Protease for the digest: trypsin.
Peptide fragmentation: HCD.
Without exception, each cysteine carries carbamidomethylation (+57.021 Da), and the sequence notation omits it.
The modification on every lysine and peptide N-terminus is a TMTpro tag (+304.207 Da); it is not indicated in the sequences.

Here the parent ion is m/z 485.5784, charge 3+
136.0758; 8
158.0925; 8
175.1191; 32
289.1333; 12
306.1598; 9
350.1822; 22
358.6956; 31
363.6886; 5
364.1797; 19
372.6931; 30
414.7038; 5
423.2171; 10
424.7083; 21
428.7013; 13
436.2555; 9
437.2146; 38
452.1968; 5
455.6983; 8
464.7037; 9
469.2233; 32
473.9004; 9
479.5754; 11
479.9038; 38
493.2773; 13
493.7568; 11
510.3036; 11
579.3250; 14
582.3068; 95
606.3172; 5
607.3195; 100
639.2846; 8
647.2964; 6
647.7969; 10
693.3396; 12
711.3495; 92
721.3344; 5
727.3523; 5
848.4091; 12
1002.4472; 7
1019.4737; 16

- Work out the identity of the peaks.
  {"175.1191": "y1+ +R", "306.1598": "y2+ +M", "469.2233": "y3+ +Y", "582.3068": "y4+ +L", "711.3495": "y5+ +E", "848.4091": "y6+ +H", "424.7083": "y6++", "1019.4737": "y8+ +GN", "436.2555": "b1+ +M", "493.2773": "b2+ +G", "607.3195": "b3+ +N", "372.6931": "b4++ +H", "437.2146": "b5++ +E", "493.7568": "b6++ +L", "158.0925": "y1-NH3+", "289.1333": "y2-NH3+", "452.1968": "y3-NH3+", "693.3396": "y5-H2O+", "1002.4472": "y8-NH3+", "727.3523": "b4-NH3+", "363.6886": "b4-H2O++", "364.1797": "b4-NH3++", "428.7013": "b5-NH3++", "579.3250": "a3+", "479.5754": "precursor-H2O+++", "479.9038": "precursor-NH3+++", "136.0758": "Imm-Y"}

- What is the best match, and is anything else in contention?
  - MGNHELYMR, confident, 99%